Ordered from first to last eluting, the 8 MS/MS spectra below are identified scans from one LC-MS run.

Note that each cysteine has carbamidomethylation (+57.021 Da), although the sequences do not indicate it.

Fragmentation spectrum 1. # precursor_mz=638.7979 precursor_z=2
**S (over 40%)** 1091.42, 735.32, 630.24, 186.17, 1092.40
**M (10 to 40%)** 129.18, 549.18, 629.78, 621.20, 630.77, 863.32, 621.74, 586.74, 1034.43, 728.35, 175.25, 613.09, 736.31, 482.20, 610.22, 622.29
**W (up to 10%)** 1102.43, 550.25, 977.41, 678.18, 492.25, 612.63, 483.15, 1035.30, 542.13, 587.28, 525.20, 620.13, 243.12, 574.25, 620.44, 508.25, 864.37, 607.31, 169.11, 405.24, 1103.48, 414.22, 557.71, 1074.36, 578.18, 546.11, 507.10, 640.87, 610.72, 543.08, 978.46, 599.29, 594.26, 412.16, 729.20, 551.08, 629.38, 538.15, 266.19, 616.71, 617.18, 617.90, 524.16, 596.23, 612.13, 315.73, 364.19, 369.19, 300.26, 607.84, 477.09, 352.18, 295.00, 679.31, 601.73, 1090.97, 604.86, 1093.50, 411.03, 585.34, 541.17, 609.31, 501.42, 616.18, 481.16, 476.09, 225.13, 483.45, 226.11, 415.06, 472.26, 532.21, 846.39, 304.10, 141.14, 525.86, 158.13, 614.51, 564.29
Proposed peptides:
* GKGGNQGEGSTER: 99%
Modifications: none
Molecular formula: C48H81N19O22
Error: +0.7 ppm
Bonds covered: 12 of 12
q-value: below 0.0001
Protein match: Acyl-CoA 6-desaturase (Fads2, Q9Z0R9)
Residues: 2-14
Observed mass: 1275.581 Da
Annotation: 175.25: y1 +R, 304.10: y2 +E, 405.24: y3 +T, 492.25: y4 +S, 549.18: y5 +G, 678.18: y6 +E, 735.32: y7 +G, 863.32: y8 +Q, 977.41: y9 +N, 1034.43: y10 +G, 1091.42: y11 +G, 610.22: y12^2 +K, 186.17: b2 +GK, 243.12: b3 +G, 414.22: b5 +GN, 599.29: b7 +QG, 728.35: b8 +E, 1102.43: b12, 532.21: y5-NH3, 846.39: y8-NH3, 169.11: b2-NH3, 225.13: b3-H2O, 524.16: b6-H2O, 525.20: b6-NH3, 630.24: precursor-H2O^2, 550.25: y5 M+1, 679.31: y6 M+1, 729.20: b8 M+1, 736.31: y7 M+1, 864.37: y8 M+1, 978.46: y9 M+1, 1035.30: y10 M+1, 1092.40: y11 M+1, 1103.48: b12 M+1

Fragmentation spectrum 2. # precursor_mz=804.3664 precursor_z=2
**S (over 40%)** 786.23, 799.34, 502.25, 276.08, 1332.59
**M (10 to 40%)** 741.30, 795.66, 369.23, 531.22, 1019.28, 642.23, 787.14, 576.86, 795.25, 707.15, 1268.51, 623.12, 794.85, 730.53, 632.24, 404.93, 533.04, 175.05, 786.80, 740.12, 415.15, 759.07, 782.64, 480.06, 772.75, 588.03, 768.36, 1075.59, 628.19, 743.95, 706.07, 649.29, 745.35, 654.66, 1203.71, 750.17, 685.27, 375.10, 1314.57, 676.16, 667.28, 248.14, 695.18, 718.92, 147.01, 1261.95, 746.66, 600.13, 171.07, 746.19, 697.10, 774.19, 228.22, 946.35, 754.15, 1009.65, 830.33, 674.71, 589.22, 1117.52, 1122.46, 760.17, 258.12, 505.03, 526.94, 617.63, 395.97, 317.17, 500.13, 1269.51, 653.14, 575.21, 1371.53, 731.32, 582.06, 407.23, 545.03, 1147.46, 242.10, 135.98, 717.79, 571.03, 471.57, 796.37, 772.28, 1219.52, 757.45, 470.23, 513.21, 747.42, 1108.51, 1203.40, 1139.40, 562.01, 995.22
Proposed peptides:
* FQEGAEM(ox)PLSPEEK: 99%
Modifications: oxidation on M7
Molecular formula: C69H106N16O26S
Error: -0.2 ppm
Bonds covered: 7 of 13
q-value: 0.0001
Observed mass: 1606.718 Da
Annotation: 147.01: y1 +K, 502.25: y4 +PEE, 799.34: y7 +PLS, 946.35: y8 +M(ox), 1075.59: y9 +E, 1332.59: y12 +EGA, 533.04: b5, 1019.28: b9, 685.27: y6-NH3, 248.14: a2, 258.12: b2-H2O or y2-H2O, 276.08: y2 or b2, 404.93: b3 or y3, 1203.40: y11 or b11, 1314.57: b12-H2O or y12-H2O, 795.25: precursor-H2O^2

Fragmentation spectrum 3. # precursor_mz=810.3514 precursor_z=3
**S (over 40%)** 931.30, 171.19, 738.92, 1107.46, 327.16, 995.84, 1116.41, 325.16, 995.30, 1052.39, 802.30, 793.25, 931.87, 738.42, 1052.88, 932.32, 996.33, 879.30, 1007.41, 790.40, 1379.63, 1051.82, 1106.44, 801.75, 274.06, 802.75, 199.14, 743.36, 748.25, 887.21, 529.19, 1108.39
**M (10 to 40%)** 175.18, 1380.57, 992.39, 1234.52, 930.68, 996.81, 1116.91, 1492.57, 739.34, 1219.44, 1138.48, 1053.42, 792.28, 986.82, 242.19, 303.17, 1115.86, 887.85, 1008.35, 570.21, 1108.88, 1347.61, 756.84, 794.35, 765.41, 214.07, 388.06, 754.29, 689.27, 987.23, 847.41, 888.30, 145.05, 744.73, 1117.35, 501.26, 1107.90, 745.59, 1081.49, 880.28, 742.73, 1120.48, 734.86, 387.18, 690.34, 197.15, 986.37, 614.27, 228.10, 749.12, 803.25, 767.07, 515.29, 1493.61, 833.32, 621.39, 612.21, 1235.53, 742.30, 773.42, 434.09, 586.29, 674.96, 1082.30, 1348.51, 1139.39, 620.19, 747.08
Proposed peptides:
* VVQLESCECWGPGHTCPEGAR: 99%
Modifications: only the fixed ones
Molecular formula: C100H153N31O34S3
Error: -1.4 ppm
Bonds covered: 12 of 20
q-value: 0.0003
Protein match: Kielin/chordin-like protein (Kcp, Q3U492)
Residues: 86-106
Observed mass: 2428.032 Da
Annotation: 175.18: y1 +R, 303.17: y3 +GA, 529.19: y5 +PE, 689.27: y6 +C, 790.40: y7 +T, 1081.49: y10 +PGH, 1138.48: y11 +G, 570.21: y11^2, 887.21: y15^2, 931.30: y16^2 +S, 995.84: y17^2 +E, 1052.39: y18^2 +L, 1116.41: y19^2 +Q, 199.14: b2 +VV, 327.16: b3 +Q, 674.96: b11^2, 228.10: y2-H2O, 773.42: y7-NH3, 171.19: a2, 742.73: y13^2 or b13-H2O^2, 1082.30: y10 M+1, 1139.39: y11 M+1

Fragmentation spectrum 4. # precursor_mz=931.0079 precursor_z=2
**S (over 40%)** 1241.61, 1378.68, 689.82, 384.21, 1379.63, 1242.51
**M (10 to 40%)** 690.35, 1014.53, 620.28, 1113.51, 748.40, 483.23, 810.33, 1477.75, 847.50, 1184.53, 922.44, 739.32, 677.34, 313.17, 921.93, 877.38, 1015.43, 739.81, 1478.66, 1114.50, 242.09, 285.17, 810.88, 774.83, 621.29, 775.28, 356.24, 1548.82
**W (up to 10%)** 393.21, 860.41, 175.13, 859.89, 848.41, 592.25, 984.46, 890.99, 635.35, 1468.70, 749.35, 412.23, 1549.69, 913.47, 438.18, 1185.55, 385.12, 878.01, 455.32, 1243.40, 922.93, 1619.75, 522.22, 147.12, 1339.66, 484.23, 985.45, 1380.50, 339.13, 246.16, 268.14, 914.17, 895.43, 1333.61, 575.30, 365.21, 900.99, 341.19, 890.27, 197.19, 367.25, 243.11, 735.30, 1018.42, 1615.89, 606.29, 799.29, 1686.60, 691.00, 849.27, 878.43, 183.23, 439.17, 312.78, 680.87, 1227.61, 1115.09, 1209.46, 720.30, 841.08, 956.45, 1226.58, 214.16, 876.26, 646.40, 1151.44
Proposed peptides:
* AAVAAVHGAVHELLEFAR: 99%
Modifications: none
Molecular formula: C84H133N25O23
Error: +0.3 ppm
Bonds covered: 15 of 17
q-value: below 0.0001
Protein match: Breast cancer anti-estrogen resistance protein 1 (Bcar1, Q61140)
Residues: 510-527
Observed mass: 1860.001 Da
Annotation: 175.13: y1 +R, 246.16: y2 +A, 393.21: y3 +F, 522.22: y4 +E, 635.35: y5 +L, 877.38: y7 +EL, 1014.53: y8 +H, 1184.53: y10 +AV, 1241.61: y11 +G, 1378.68: y12 +H, 689.82: y12^2, 1477.75: y13 +V, 739.32: y13^2, 1548.82: y14 +A, 774.83: y14^2, 1619.75: y15 +A, 810.33: y15^2, 859.89: y16^2 +V, 895.43: y17^2 +A, 242.09: b3 +AAV, 313.17: b4 +A, 384.21: b5 +A, 483.23: b6 +V, 620.28: b7 +H, 677.34: b8 +G, 847.50: b10 +AV, 984.46: b11 +H, 1226.58: b13 +EL, 1339.66: b14 +L, 1468.70: b15 +E, 1615.89: b16 +F, 214.16: a3, 285.17: a4, 356.24: a5, 455.32: a6, 592.25: a7, 748.40: y6 or b9, 1113.51: b12 or y9, 921.93: precursor-H2O^2, 385.12: b5 M+1, 484.23: b6 M+1, 621.29: b7 M+1, 848.41: b10 M+1, 985.45: b11 M+1, 1015.43: y8 M+1, 1185.55: y10 M+1, 1242.51: y11 M+1, 1379.63: y12 M+1, 1478.66: y13 M+1, 1549.69: y14 M+1

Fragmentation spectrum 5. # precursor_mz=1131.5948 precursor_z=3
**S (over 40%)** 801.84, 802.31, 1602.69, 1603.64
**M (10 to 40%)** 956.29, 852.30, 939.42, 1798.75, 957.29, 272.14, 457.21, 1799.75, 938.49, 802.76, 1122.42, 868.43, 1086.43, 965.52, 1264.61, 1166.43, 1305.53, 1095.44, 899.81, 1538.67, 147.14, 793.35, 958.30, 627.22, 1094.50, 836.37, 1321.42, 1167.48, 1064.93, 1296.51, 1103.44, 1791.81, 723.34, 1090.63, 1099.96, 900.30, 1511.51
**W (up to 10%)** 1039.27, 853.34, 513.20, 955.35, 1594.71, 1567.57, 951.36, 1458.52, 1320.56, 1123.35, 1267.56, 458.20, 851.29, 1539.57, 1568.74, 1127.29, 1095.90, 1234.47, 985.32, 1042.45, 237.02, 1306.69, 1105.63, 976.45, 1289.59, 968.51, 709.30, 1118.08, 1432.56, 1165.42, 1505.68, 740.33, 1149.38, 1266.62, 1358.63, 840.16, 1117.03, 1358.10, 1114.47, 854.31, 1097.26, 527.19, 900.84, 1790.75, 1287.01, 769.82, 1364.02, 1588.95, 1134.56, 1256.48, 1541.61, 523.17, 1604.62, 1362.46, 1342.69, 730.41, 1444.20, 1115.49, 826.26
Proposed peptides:
* QANISLLQSPLVGATTPVPGQSM(ox)FSPANIGQPR: 98%
Modifications: oxidation on M23
Molecular formula: C148H242N42O47S
Error: +2.0 ppm
Bonds covered: 15 of 32
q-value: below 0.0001
Protein match: Nucleoporin NUP35 (Nup35, Q8R4R6)
Residues: 113-145
Observed mass: 3391.763 Da
Annotation: 272.14: y2 +PR, 457.21: y4 +GQ, 852.30: y8, 939.42: y9 +S, 1086.43: y10 +F, 1320.56: y12 +SM(ox), 1505.68: y14 +GQ, 1602.69: y15 +P, 801.84: y15^2, 1798.75: y17 +PV, 899.81: y17^2, 1064.93: y21^2, 1114.47: y22^2 +V, 627.22: b6, 740.33: b7 +L, 868.43: b8 +Q, 955.35: b9 +S, 1264.61: b12 +PLV, 1594.71: b16, 1105.63: y22-H2O^2, 723.34: b7-NH3, 938.49: b9-NH3, 851.29: y16^2 or b8-NH3, 853.34: y8 M+1, 1603.64: y15 M+1, 1799.75: y17 M+1

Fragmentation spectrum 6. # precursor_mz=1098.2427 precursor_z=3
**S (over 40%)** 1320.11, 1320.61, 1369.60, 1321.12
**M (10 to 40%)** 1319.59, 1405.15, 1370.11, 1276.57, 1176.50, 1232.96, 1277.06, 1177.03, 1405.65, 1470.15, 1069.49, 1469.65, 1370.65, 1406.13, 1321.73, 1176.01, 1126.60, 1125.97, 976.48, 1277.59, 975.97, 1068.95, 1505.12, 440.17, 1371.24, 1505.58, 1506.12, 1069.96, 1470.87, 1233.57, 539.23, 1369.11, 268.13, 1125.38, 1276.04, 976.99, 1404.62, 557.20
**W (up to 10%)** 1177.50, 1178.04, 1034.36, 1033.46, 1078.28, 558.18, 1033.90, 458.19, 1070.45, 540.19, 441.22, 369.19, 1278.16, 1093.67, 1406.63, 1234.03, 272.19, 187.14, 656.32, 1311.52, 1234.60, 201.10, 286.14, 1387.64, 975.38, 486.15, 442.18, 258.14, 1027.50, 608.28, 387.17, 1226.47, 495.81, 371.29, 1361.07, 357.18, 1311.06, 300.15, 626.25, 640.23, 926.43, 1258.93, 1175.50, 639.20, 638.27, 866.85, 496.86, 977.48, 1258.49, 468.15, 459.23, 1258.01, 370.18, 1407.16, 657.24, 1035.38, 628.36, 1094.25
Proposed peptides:
* VSVAEAVSSLTIADAFVGACEGPAPPRPALPSR: 90%
Modifications: only the fixed ones
Molecular formula: C144H234N40O46S
Error: +4.3 ppm
Bonds covered: 14 of 32
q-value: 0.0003
Protein match: Transcription factor IIIA (Gtf3a, Q8VHT7)
Residues: 5-37
Observed mass: 3291.706 Da
Annotation: 272.19: y5^2, 640.23: y6 +P, 495.81: y9^2 +PPR, 975.97: y19^2, 1068.95: y21^2 +AD, 1125.38: y22^2 +I, 1176.01: y23^2 +T, 1276.04: y25^2 +SL, 1319.59: y26^2 +S, 1369.11: y27^2 +V, 1404.62: y28^2 +A, 187.14: b2 +VS, 286.14: b3 +V, 357.18: b4 +A, 486.15: b5 +E, 557.20: b6 +A, 656.32: b7 +V, 268.13: b3-H2O, 468.15: b5-H2O, 638.27: b7-H2O, 258.14: a3, 539.23: b6-H2O or y16-H2O^3, 657.24: b7 M+1

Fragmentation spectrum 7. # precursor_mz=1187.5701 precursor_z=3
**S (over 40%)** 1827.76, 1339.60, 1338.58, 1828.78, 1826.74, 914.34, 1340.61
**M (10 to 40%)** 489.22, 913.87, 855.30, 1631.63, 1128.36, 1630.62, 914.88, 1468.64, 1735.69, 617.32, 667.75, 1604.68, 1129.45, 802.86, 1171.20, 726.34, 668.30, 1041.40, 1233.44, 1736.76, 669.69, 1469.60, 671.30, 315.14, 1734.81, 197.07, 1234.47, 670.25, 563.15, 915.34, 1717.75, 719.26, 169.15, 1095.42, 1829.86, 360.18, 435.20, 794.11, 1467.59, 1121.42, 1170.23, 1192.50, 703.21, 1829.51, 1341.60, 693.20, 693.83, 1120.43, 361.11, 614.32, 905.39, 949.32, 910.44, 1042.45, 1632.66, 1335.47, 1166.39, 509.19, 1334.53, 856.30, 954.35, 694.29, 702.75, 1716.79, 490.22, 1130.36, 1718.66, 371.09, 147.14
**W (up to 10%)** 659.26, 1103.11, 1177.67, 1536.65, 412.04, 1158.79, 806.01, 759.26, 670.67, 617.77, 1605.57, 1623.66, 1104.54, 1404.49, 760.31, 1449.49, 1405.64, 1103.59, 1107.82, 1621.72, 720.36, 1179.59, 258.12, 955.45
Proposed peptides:
* CGPPPPIDNGDITSLSLPVYEPLSSVEYQCQK: 99%
Modifications: only the fixed ones
Molecular formula: C156H242N38O53S2
Error: +0.9 ppm
Bonds covered: 20 of 31
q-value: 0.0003
Protein match: Complement factor H (Cfh, P06909)
Residues: 1114-1145
Observed mass: 3559.688 Da
Annotation: 147.14: y1 +K, 435.20: y3 +CQ, 563.15: y4 +Q, 726.34: y5 +Y, 855.30: y6 +E, 954.35: y7 +V, 1041.40: y8 +S, 1128.36: y9 +S, 1338.58: y11 +PL, 1467.59: y12 +E, 1630.62: y13 +Y, 1826.74: y15 +PV, 914.34: y15^2, 1623.66: y29^2, 315.14: b3 +CGP, 412.04: b4 +P, 509.19: b5 +P, 719.26: b7 +PI, 1120.43: b11, 1233.44: b12 +I, 1334.53: b13 +T, 1621.72: b16 +SLS, 1734.81: b17 +L, 258.12: y2-NH3, 1404.49: b14-NH3, 1716.79: b17-H2O, 720.36: b7 M+1, 856.30: y6 M+1, 955.45: y7 M+1, 1042.45: y8 M+1, 1129.45: y9 M+1, 1234.47: b12 M+1, 1335.47: b13 M+1, 1339.60: y11 M+1, 1405.64: b14-NH3 M+1, 1631.63: y13 M+1, 1735.69: b17 M+1

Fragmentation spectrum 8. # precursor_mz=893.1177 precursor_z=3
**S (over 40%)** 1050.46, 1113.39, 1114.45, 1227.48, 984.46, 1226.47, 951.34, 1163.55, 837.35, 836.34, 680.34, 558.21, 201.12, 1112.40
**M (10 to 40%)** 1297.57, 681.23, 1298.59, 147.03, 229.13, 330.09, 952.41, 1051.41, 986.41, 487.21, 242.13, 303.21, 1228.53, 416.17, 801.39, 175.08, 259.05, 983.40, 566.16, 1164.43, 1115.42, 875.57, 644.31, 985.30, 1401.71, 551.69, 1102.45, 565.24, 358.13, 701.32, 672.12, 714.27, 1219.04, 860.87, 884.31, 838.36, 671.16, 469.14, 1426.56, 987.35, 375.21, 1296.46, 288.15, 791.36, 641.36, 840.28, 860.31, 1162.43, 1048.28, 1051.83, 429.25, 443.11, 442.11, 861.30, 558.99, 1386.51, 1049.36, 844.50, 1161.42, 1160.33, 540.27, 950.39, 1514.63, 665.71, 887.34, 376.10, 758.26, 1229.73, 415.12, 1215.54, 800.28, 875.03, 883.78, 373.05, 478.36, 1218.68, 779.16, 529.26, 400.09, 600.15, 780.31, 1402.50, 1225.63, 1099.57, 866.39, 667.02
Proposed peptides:
* IQPSSQQADFLDALIVCM(ox)DLIQR: 99%
Modifications: oxidation on M18
Molecular formula: C115H189N31O38S2
Error: +2.3 ppm
Bonds covered: 15 of 22
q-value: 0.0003
Protein match: X-ray repair cross-complementing protein 5 (Xrcc5, P27641)
Residues: 98-120
Observed mass: 2676.331 Da
Annotation: 175.08: y1 +R, 303.21: y2 +Q, 416.17: y3 +I, 529.26: y4 +L, 644.31: y5 +D, 791.36: y6 +M(ox), 951.34: y7 +C, 1050.46: y8 +V, 1163.55: y9 +I, 1219.04: y21^2, 242.13: b2 +IQ, 641.36: b6, 840.28: b8 +QA, 1102.45: b10 +DF, 1215.54: b11 +L, 1401.71: b13 +DA, 701.32: b13^2, 1514.63: b14 +L, 887.34: precursor-H2O^3, 952.41: y7 M+1, 1051.41: y8 M+1, 1164.43: y9 M+1

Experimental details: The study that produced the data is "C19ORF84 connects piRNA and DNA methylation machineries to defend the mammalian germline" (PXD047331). The sample material stems from Mus musculus. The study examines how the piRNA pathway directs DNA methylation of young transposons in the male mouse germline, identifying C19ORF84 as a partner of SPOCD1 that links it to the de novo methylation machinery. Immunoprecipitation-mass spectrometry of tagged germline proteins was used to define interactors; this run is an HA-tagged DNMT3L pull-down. The sample was digested using trypsin. The peptide ions were fragmented by HCD; the mass spectrometer was Orbitrap Fusion Lumos. Fragment tolerance: 0.5 m/z.